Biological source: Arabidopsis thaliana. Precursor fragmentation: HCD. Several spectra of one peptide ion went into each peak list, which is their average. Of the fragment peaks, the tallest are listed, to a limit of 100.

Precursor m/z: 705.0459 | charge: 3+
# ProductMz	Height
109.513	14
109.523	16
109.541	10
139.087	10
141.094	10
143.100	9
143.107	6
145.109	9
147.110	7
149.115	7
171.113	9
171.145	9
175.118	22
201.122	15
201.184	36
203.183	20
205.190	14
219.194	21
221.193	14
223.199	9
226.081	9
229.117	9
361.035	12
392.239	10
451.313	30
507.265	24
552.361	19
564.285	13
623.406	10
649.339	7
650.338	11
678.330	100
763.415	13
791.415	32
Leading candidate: (itraq8)-SDGNILDDLNEATK(itraq8)
Confidence: 99%
Competing matches: none
Modified residues: an iTRAQ 8-plex tag on the N-terminus and an iTRAQ 8-plex tag on K14; Formula: C75[13C]14H149N23[15N]2O33; Share of listed intensity explained: 51%; Backbone bonds with an ion: 8 of 13; Organism: Arabidopsis thaliana; Stretches of unproven order: L6-E11
Ions assigned: {"201.122": "internal LD-28", "229.117": "internal LD", "392.239": "b_1", "451.313": "y_1", "507.265": "b_2", "552.361": "y_2", "564.285": "b_3", "623.406": "y_3", "650.338": "a_4", "678.330": "b_4", "763.415": "a_5", "791.415": "b_5"}